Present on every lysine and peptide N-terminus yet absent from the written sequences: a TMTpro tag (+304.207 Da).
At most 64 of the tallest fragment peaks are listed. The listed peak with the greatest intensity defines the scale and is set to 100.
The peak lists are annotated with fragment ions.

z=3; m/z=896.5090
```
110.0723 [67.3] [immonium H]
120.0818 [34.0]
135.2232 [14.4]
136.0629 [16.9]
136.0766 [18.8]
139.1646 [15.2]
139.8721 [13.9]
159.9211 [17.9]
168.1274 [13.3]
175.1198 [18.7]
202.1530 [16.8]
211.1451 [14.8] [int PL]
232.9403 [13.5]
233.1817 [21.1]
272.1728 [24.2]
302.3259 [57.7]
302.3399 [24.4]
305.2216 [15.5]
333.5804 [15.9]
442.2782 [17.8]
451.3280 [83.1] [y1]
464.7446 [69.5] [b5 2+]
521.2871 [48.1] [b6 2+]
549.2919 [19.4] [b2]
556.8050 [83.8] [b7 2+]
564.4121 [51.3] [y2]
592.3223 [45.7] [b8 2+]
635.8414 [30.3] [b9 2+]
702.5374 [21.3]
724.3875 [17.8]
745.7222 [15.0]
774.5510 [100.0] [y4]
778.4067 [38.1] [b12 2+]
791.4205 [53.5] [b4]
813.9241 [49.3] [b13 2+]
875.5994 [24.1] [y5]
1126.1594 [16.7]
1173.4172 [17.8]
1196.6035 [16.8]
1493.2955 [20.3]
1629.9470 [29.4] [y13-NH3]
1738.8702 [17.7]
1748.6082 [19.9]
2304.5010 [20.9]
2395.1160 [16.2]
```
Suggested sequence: EDLEHLAASLDGAWTPLLK (confident, 99%)
Monoisotopic mass: 2686.4827 Da | Share of listed intensity explained: 59% | Backbone bonds with an ion: 13 of 18 | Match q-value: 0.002 | Residues the ladder does not order: E1-D2, L3-E4, L10-G12, P16-L17

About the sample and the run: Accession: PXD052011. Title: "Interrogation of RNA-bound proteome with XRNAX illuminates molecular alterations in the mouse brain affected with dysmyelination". The sample under study is from Mus musculus. Experimental condition: material: whole brain. Peptides were generated by digestion with trypsin. Measured on Q Exactive HF-X (HCD).